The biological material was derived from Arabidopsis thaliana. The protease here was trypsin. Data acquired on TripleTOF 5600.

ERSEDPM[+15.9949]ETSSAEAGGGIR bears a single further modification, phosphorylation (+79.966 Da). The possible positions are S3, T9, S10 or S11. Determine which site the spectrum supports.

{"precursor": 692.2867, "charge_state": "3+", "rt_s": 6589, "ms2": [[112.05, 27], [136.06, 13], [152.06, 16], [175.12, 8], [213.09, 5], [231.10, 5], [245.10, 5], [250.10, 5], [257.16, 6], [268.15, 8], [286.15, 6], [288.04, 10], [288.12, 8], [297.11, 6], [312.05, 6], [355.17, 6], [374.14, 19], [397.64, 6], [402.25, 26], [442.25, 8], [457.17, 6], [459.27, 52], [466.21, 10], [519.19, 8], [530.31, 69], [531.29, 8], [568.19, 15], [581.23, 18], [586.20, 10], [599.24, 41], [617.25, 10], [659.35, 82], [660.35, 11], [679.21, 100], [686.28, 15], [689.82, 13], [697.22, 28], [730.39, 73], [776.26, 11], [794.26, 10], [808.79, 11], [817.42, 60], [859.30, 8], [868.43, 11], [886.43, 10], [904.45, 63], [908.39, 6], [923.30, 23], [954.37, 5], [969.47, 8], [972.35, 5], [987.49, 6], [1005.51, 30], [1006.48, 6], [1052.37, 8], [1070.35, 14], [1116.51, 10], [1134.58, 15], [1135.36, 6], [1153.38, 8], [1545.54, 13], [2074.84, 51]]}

The modification resides on S3; written in full, ERS[+79.9663]EDPM[+15.9949]ETSSAEAGGGIR. Compatible with b5 at 697.22, y11 at 1005.51 and b8 at 1070.35: S3. Not compatible: T9. For b5 at 697.22, y10 at 904.45 and y11 at 1005.51, S3 gives a match and placement on S10 gives none. y9 at 817.42, y10 at 904.45 and y11 at 1005.51 will fit S3 but will not fit S11.

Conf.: high
Annotation: [(175.12, "y1"), (402.25, "y4"), (459.27, "y5"), (530.31, "y6"), (659.35, "y7"), (730.39, "y8"), (817.42, "y9"), (904.45, "y10"), (1005.51, "y11"), (689.82, "y14^2"), (286.15, "b2"), (697.22, "b5"), (397.64, "b6^2"), (1070.35, "b8"), (586.20, "b9^2"), (1545.54, "b13"), (808.79, "b14^2"), (442.25, "y5-NH3"), (886.43, "y10-H2O"), (987.49, "y11-H2O"), (1116.51, "y12-H2O"), (268.15, "b2-H2O"), (355.17, "b3-H3PO4"), (599.24, "b5-H3PO4"), (679.21, "b5-H2O"), (776.26, "b6-H2O"), (923.30, "b7-H2O"), (1153.38, "b9-H2O"), (686.28, "precursor-H2O^3"), (2074.84, "precursor"), (213.09, "int DP"), (245.10, "int PM[+15.9949]"), (288.12, "int SAE")]